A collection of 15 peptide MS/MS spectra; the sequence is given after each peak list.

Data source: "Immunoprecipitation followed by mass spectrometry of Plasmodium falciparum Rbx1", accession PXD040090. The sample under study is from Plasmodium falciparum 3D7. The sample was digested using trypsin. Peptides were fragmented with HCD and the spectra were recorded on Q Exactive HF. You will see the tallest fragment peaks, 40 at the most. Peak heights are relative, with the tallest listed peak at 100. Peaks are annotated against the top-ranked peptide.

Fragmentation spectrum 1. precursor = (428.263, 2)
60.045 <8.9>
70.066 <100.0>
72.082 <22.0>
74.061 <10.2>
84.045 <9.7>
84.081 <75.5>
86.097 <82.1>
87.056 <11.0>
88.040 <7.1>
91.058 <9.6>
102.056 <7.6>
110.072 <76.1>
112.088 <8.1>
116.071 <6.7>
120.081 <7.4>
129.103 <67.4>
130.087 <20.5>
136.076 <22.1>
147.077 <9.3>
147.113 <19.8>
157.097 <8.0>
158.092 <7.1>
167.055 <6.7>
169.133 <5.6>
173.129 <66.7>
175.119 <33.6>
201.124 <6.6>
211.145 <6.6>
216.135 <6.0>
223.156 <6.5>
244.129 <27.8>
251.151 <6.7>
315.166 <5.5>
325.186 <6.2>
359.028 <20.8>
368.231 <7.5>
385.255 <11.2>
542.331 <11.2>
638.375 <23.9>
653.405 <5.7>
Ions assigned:
mz,ion
60.05,a1
70.07,immonium P
86.10,immonium L/I
87.06,immonium N
112.09,immonium R-NH3
158.09,y1-NH3
173.13,a2
175.12,y1
201.12,b2
211.15,PL internal
315.17,b3
368.23,y3-NH3
385.26,y3
638.38,y5-NH3
Best hit: SINRPLR 85%
Formula: C36H66N14O10 | Explained intensity: 44% | Measured neutral mass: 854.511 Da

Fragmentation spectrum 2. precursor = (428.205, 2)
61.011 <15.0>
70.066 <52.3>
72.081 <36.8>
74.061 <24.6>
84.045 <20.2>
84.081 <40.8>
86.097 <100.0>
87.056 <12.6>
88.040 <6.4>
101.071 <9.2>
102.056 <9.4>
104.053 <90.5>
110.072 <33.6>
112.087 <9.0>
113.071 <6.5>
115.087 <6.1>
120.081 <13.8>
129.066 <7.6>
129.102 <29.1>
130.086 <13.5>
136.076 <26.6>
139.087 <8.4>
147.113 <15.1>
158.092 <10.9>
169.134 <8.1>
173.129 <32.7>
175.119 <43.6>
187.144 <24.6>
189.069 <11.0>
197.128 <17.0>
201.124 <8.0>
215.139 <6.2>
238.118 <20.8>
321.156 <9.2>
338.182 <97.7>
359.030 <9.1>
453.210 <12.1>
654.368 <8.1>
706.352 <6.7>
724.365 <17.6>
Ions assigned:
mz,ion
74.06,immonium T
86.10,immonium L/I
88.04,immonium D
104.05,immonium M
112.09,immonium R-NH3
136.08,immonium Y
158.09,y1-NH3
175.12,y1
187.14,TI-CO internal
189.07,b2
197.13,TI-H2O internal
215.14,TI internal
321.16,y2-NH3
338.18,y2
453.21,y3
706.35,y6-H2O
724.37,y6
Best hit: MGTIDYR 99%
Formula: C36H58N10O12S | Explained intensity: 55% | Measured neutral mass: 854.395 Da

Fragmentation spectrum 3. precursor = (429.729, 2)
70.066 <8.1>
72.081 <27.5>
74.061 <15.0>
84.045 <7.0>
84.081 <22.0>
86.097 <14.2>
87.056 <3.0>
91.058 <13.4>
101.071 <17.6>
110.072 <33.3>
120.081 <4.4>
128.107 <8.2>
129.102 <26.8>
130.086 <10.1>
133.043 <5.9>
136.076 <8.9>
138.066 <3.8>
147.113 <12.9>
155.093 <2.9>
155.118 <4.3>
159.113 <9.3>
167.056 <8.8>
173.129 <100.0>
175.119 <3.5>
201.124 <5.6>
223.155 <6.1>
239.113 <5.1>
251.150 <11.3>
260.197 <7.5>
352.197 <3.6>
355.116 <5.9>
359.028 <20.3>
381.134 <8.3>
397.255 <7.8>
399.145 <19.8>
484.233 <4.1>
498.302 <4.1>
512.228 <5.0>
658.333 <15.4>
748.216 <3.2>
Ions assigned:
mz,ion
72.08,immonium V
74.06,a1
84.08,immonium K-NH3
86.10,immonium L/I
110.07,immonium H
129.10,y1-H2O
130.09,y1-NH3
133.04,immonium C(cam)
147.11,y1
173.13,a2
201.12,b2
223.16,HL-CO internal
239.11,TH internal
251.15,HL internal
260.20,y2
352.20,THL internal
381.13,C[+57.0215]TH-H2O internal
397.26,y3
399.15,C[+57.0215]TH internal
498.30,y4
512.23,C[+57.0215]THL internal
658.33,y5
Best hit: TVC[+57.0215]THLK 99%
Formula: C36H63N11O11S | Explained intensity: 73% | Measured neutral mass: 857.443 Da

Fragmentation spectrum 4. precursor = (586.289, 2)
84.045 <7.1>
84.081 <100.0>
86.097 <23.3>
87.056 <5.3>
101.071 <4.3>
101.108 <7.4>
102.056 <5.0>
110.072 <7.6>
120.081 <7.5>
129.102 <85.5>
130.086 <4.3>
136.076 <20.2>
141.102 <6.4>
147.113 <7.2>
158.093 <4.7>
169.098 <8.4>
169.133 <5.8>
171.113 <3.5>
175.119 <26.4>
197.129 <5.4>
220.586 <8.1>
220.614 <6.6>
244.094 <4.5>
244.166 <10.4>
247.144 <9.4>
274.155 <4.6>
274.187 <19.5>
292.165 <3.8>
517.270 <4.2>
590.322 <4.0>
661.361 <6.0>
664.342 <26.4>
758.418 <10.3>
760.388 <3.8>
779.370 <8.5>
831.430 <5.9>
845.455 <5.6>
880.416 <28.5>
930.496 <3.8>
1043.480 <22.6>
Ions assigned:
mz,ion
84.05,immonium E-H2O
84.08,immonium K-NH3
87.06,immonium N
101.11,a1
102.06,immonium E
120.08,immonium F
136.08,immonium Y
158.09,y1-NH3
175.12,y1
274.16,b2-H2O
274.19,y2
292.17,b2
517.27,y4
664.34,y5
779.37,y6
880.42,y7
1043.48,y8
Best hit: KYTDFNEVR 99%
Formula: C52H78N14O17 | Explained intensity: 56% | Measured neutral mass: 1170.563 Da

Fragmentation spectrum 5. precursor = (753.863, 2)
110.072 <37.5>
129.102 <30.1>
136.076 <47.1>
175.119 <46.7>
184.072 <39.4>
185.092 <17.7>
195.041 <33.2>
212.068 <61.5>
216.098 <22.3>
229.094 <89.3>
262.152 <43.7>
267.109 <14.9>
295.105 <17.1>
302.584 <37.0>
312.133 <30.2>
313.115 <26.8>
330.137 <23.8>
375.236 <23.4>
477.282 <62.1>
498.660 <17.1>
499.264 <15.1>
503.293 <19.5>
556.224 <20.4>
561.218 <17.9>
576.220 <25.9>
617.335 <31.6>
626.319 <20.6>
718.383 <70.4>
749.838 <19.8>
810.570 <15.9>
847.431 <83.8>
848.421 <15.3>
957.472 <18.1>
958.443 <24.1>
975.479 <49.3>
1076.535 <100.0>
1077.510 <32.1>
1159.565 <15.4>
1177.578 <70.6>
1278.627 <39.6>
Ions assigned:
mz,ion
175.12,y1
212.07,b2-NH3
216.10,NT internal
229.09,b2
262.15,y2
312.13,b3-H2O
313.12,b3-NH3
330.14,b3
375.24,y3
503.29,y4
617.34,y5
718.38,y6
847.43,y7
957.47,y8-H2O
958.44,y8-NH3
975.48,y8
1076.54,y9
1159.57,y10-H2O
1177.58,y10
1278.63,y11
Best hit: NNTTTQETNQLSR 99%
Formula: C58H99N21O26 | Explained intensity: 62% | Measured neutral mass: 1505.711 Da

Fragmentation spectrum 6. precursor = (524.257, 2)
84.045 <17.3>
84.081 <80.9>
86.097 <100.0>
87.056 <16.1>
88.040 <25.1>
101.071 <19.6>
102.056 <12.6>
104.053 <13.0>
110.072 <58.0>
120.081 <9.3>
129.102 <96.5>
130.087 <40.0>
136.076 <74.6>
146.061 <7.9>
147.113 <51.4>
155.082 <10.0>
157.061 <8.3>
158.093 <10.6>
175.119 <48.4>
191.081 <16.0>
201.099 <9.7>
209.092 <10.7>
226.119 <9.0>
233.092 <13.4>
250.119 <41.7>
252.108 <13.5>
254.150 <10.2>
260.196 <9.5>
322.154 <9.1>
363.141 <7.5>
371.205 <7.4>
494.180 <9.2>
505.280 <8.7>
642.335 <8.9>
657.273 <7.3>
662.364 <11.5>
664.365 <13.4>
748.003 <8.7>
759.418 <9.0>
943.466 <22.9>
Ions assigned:
mz,ion
84.05,immonium Q-NH3
84.08,immonium K-NH3
86.10,immonium L/I
87.06,a1
101.07,immonium Q
104.05,immonium M
110.07,immonium H
129.10,y1-H2O
130.09,y1-NH3
136.08,immonium Y
147.11,y1
250.12,a2
252.11,HN internal
260.20,y2
505.28,y4
642.34,y5
657.27,b5
Best hit: NYQHNMLK 99%
Formula: C45H70N14O13S | Explained intensity: 69% | Measured neutral mass: 1046.499 Da

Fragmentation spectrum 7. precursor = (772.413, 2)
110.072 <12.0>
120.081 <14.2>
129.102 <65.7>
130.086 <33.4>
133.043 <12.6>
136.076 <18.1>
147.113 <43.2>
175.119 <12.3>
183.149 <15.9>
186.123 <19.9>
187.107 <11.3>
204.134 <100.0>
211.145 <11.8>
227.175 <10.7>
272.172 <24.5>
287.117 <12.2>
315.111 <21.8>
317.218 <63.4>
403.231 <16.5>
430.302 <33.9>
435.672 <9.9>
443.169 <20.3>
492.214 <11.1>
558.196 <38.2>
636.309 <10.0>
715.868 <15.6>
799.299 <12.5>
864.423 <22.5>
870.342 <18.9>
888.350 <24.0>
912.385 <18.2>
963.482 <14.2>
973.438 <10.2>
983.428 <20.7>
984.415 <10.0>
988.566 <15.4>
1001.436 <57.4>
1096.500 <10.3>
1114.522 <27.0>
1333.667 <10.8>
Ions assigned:
mz,ion
129.10,y1-H2O
130.09,y1-NH3
133.04,immonium C(cam)
147.11,y1
183.15,a2
186.12,y2-H2O
187.11,y2-NH3
204.13,y2
211.15,b2
227.18,II internal
315.11,PGC[+57.0215] internal
317.22,y3
430.30,y4
443.17,PGC[+57.0215]Q internal
558.20,PGC[+57.0215]QD internal
715.87,y14 2+
912.39,b9-H2O
973.44,a10
983.43,b10-H2O
984.42,b10-NH3
988.57,y10
1001.44,b10
1096.50,b11-H2O
1114.52,b11
1333.67,y13
Best hit: LPGC[+57.0215]QDTGTAIILGK 99%
Formula: C66H114N18O22S | Explained intensity: 75% | Measured neutral mass: 1542.811 Da

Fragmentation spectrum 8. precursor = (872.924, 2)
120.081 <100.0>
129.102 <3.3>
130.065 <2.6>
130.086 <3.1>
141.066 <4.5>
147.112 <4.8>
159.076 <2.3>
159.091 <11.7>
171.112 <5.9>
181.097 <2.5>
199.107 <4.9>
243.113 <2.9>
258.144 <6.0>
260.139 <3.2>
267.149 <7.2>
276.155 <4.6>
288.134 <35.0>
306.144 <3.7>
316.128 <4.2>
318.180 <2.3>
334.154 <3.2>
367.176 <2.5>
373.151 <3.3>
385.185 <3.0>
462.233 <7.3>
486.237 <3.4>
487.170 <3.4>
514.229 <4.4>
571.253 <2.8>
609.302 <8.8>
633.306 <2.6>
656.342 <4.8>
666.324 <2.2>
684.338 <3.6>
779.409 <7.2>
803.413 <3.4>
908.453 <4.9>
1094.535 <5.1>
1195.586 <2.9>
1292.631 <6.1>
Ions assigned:
mz,ion
120.08,immonium F
129.10,y1-H2O
130.09,y1-NH3
141.07,b2-H2O
147.11,y1
159.08,b2
159.09,immonium W
171.11,GL internal
181.10,PT-H2O internal
199.11,PT internal
258.14,y2-H2O
276.16,y2
288.13,b3-H2O
306.14,b3
316.13,WE internal
318.18,GLF internal
334.15,FW internal
367.18,PTW-H2O internal
373.15,WEG internal
385.19,PTW internal
462.23,y3
486.24,WEGL internal
514.23,PTWE internal
571.25,PTWEG internal
609.30,y4
633.31,b6-H2O
684.34,PTWEGL internal
779.41,y6
908.45,y7
1094.54,y8
1195.59,y9
1292.63,y10
Best hit: GTFFPTWEGLFWEK 99%
Formula: C88H113N17O21 | Explained intensity: 90% | Measured neutral mass: 1743.833 Da

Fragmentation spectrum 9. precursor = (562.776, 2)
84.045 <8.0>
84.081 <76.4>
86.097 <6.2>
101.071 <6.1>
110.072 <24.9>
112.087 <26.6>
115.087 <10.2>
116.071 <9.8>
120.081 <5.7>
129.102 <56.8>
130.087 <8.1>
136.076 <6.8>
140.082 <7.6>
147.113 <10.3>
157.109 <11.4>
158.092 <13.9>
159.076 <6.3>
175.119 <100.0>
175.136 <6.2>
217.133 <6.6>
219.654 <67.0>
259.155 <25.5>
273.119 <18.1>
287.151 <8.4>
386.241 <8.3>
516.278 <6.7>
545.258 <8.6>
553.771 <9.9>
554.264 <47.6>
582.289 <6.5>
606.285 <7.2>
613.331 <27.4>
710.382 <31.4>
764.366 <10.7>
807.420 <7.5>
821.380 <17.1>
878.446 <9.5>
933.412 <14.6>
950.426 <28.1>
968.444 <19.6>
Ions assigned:
mz,ion
84.05,immonium Q-NH3
101.07,immonium Q
112.09,immonium R-NH3
120.08,immonium F
157.11,y1-H2O
158.09,y1-NH3
175.12,y1
273.12,y2-NH3
287.15,b2-NH3
553.77,precursor-H2O 2+
554.26,precursor-NH3 2+
606.29,y6
764.37,b7
821.38,y8
933.41,b9-NH3
950.43,b9
968.44,y9
Best hit: RFSQGTSADR 99%
Formula: C45H73N17O17 | Explained intensity: 45% | Measured neutral mass: 1123.537 Da

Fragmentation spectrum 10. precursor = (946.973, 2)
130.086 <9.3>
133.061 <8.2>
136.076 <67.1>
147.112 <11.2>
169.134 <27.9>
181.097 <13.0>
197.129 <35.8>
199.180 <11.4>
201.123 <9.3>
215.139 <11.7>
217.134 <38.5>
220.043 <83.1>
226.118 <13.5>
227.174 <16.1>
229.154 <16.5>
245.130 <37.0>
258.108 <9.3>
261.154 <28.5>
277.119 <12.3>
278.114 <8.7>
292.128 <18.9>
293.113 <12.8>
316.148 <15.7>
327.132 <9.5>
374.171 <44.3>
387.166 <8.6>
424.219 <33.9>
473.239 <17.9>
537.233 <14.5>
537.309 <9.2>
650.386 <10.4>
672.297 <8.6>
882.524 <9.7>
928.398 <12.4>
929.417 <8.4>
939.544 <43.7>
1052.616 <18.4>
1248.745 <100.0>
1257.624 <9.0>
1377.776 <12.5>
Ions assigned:
mz,ion
130.09,y1-NH3
136.08,immonium Y
147.11,y1
169.13,a2
197.13,b2
261.15,y2
316.15,ISD internal
374.17,PFE internal
424.22,y3
473.24,b4
537.23,PFEY internal
537.31,y4
650.39,y5
928.40,b7
1257.62,y10
Best hit: VPFEYYEISDLIYNK 99%
Formula: C91H129N17O27 | Explained intensity: 39% | Measured neutral mass: 1891.931 Da

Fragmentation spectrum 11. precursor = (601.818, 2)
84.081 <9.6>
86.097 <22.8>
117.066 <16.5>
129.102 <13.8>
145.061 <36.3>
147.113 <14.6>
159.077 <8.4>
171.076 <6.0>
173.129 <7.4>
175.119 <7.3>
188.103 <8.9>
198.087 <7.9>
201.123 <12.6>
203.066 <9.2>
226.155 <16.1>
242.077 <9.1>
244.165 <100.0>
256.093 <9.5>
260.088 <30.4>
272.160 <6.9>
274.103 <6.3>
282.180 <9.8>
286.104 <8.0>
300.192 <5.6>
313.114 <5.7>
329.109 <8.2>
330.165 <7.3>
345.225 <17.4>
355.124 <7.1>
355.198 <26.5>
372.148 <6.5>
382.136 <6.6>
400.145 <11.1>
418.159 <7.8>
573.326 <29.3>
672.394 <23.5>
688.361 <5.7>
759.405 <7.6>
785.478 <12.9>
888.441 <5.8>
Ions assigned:
mz,ion
84.08,immonium K-NH3
86.10,immonium L/I
117.07,a2
129.10,y1-H2O
145.06,b2
147.11,y1
159.08,SA internal
173.13,SL-CO internal
201.12,SL internal
203.07,DS internal
226.16,y2-H2O
242.08,b3-H2O
244.17,y2
256.09,DSA-H2O internal
260.09,b3
272.16,SAL internal
274.10,DSA internal
282.18,LVS-H2O internal
300.19,LVS internal
329.11,b4-H2O
330.17,SLE internal
355.20,y3-H2O
400.15,b5-H2O
418.16,b5
573.33,y5
672.39,y6
785.48,y7
Best hit: SGDSALVSLEPK 99%
Formula: C51H87N13O20 | Explained intensity: 82% | Measured neutral mass: 1201.621 Da

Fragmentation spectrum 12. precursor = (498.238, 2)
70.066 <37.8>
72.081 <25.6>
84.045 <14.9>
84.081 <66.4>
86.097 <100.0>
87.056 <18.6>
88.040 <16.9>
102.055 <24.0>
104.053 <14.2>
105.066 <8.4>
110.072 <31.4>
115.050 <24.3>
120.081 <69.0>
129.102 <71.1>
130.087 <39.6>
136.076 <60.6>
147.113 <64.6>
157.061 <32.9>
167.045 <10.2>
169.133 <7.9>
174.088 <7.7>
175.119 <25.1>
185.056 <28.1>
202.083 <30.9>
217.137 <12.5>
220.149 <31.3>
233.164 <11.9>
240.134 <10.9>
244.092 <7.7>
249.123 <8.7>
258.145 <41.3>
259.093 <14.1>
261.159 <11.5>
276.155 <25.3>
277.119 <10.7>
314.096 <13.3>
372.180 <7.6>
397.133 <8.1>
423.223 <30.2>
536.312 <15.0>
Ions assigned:
mz,ion
84.05,immonium E-H2O
84.08,immonium K-NH3
86.10,immonium L/I
87.06,immonium N
102.06,immonium E
120.08,immonium F
129.10,y1-H2O
130.09,y1-NH3
147.11,y1
174.09,a2
185.06,b2-NH3
202.08,b2
233.16,LF-CO internal
244.09,NE internal
249.12,FE-CO internal
258.15,y2-H2O
259.09,EE internal
261.16,LF internal
276.16,y2
277.12,FE internal
314.10,b3-NH3
423.22,y3
536.31,y4
Best hit: SNEELFEK 99%
Formula: C43H66N10O17 | Explained intensity: 66% | Measured neutral mass: 994.461 Da

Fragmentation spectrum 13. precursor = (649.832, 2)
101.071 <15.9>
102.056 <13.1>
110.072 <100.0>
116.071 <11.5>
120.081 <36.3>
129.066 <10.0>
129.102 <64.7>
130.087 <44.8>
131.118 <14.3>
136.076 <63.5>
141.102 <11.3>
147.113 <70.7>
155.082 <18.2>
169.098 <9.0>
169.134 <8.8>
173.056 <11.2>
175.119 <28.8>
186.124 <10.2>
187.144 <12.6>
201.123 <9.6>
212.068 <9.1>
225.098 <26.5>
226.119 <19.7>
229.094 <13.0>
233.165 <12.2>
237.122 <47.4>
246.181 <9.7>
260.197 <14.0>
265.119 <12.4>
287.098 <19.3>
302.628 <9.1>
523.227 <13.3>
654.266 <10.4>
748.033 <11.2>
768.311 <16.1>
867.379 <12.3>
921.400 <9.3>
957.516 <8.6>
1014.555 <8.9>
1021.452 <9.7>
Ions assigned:
mz,ion
110.07,immonium H
129.10,y1-H2O
130.09,y1-NH3
147.11,y1
173.06,b2
260.20,y2
287.10,b3
523.23,b5
654.27,b6
768.31,b7
867.38,b8
1021.45,b10-H2O
Best hit: GDNVHMNVATIK 99%
Formula: C54H91N17O18S | Explained intensity: 45% | Measured neutral mass: 1297.649 Da

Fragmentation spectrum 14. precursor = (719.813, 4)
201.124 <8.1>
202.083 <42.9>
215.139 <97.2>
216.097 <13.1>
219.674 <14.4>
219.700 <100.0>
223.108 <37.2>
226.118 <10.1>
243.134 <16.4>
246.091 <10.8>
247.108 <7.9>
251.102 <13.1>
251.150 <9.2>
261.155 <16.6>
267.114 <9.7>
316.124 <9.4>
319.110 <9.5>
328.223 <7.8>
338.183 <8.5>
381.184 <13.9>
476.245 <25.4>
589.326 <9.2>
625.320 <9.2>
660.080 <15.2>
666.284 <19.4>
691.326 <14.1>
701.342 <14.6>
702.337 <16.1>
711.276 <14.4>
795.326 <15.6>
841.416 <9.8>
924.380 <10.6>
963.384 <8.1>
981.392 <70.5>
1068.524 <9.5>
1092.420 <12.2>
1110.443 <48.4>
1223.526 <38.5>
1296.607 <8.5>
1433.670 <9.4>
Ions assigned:
mz,ion
202.08,b2
261.16,y2
316.12,b3
476.25,y4
589.33,y5
1296.61,y11
1433.67,y12
Best hit: NSNMSYTTSMYYHDNNLNHINTNK 90%
Formula: C120H178N36O43S2 | Explained intensity: 15% | Measured neutral mass: 2875.223 Da

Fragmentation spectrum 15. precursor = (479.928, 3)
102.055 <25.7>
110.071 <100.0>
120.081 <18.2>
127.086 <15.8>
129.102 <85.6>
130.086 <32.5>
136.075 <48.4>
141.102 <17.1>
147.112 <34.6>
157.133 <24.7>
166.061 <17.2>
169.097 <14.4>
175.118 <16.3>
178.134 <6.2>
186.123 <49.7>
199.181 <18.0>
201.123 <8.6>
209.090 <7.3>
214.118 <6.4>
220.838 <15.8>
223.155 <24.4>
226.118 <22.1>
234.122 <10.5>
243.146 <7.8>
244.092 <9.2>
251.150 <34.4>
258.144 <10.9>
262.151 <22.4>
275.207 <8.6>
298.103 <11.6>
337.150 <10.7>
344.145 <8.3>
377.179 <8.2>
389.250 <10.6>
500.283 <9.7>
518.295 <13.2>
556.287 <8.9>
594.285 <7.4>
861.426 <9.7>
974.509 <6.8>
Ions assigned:
mz,ion
102.06,immonium E
110.07,immonium H
129.10,y1-H2O
130.09,y1-NH3
147.11,y1
186.12,a2
214.12,b2
275.21,y2
344.15,IDD internal
389.25,y3
500.28,y4-H2O
518.30,y4
556.29,y9 2+
861.43,y7
974.51,y8
Best hit: NVIHIDDIENKK 99%
Formula: C62H104N18O21 | Explained intensity: 50% | Measured neutral mass: 1436.762 Da